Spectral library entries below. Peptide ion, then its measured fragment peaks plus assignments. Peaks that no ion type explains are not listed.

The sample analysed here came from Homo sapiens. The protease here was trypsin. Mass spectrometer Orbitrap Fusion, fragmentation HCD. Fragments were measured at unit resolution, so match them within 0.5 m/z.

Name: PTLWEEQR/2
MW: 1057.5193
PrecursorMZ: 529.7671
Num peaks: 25
159.02 252 immonium W
171.06 401 a2
175.04 216 y1
181.00 440 b2-H2O
199.10 503 b2
286.13 151 y2-NH3
294.14 280 b3-H2O
303.22 211 y2
312.17 152 b3
374.23 82 y5²⁺
432.21 119 y3
470.25 102 a4
498.39 87 b4
561.26 438 y4
562.20 118 y4 isotope
627.31 73 b5
730.36 74 y5-NH3
747.33 939 y5
748.31 466 y5 isotope
756.32 61 b6
843.42 61 y6-NH3
860.40 999 y6
861.39 461 y6 isotope
961.54 724 y7
962.50 322 y7 isotope
Probability: 99%